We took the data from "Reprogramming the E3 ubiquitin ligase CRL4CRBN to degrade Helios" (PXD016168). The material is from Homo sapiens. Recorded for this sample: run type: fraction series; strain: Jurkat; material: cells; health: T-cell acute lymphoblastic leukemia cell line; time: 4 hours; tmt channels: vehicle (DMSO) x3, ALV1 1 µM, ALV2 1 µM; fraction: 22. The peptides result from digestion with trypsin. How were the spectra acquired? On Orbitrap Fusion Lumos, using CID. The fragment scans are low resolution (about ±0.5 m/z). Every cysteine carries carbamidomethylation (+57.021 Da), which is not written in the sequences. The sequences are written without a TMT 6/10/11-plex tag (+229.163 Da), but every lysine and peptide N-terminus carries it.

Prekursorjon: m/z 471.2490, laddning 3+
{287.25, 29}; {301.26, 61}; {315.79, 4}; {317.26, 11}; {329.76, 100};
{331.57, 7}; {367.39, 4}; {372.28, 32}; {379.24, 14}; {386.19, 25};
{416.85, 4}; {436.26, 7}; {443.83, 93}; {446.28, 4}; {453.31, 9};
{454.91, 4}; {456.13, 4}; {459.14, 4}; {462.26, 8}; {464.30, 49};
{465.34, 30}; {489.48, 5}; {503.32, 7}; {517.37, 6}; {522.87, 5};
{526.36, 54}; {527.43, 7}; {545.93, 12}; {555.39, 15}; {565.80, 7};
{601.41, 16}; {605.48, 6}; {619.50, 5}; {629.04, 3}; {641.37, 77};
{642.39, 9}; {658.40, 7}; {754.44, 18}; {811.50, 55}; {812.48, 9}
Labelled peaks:
* 379.24 = y3
* 526.36 = y4
* 641.37 = y5
* 754.44 = y6
* 811.50 = y7
* 317.26 = b1
* 464.30 = b2
* 601.41 = b3
* 301.26 = b3 2+
* 658.40 = b4
* 329.76 = b4 2+
* 386.19 = b5 2+
* 443.83 = b6 2+
* 517.37 = b7 2+
* 545.93 = b8 2+
* 619.50 = b9 2+
* 446.28 = b2-H2O
* 436.26 = a2
* 527.43 = y4 M+1
* 642.39 = y5 M+1
* 812.48 = y7 M+1
Peptide: SFHGLDFGFR
Posterior probability: 0.99
Could also be: none
Modifications: only the fixed ones
Calculated mass: 1410.7247 Da
Precursor error: +0.3 ppm
Share of listed intensity explained: 77%
Backbone bonds with an ion: 9 of 9
Source protein: Centrosomal protein of 164 kDa (CEP164, Q9UPV0)
Protein's organism: Homo sapiens
Precursor neutral mass: 1410.725 Da
Residues whose order the peaks leave open: none